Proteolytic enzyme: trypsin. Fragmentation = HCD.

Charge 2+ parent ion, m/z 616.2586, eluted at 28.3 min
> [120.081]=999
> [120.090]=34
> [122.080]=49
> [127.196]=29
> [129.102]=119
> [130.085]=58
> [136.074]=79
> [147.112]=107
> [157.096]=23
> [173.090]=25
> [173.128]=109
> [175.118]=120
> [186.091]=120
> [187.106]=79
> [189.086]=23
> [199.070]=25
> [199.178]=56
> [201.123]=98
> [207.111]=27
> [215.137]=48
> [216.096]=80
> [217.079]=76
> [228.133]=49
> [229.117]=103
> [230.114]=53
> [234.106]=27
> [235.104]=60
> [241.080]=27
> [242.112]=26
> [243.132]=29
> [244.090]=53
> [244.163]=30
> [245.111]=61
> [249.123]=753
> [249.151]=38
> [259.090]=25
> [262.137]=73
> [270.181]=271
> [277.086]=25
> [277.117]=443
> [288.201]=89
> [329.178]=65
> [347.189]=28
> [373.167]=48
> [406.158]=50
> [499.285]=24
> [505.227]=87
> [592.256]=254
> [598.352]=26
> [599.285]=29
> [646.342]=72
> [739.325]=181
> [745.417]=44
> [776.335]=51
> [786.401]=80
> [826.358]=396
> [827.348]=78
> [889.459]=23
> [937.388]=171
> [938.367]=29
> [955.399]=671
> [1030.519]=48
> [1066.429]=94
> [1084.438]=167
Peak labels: 147.112 = y1 +K; 262.137 = y2 +D; 505.227 = y4 +NE; 592.256 = y5 +S; 739.325 = y6 +F; 826.358 = y7 +S; 955.399 = y8 +E; 1084.438 = y9 +E; 277.117 = b2 +FE; 406.158 = b3 +E; 129.102 = y1-H2O; 130.085 = y1-NH3; 245.111 = y2-NH3; 373.167 = y3-H2O; 937.388 = y8-H2O; 938.367 = y8-NH3; 1066.429 = y9-H2O; 249.123 = a2; 189.086 = ES-CO internal; 199.070 = ES-H2O internal; 217.079 = ES internal; 241.080 = EE-H2O internal; 259.090 = EE internal; 120.081 = F immonium
Assignment: FEESFSNEDK 0.99
Mods: none
Monoisotopic mass: 1230.5041 Da
Precursor error: -1.1 ppm
Backbone bonds with an ion: 8 of 9
Measured neutral mass: 1230.503 Da
Order not shown by the fragments: N7-E8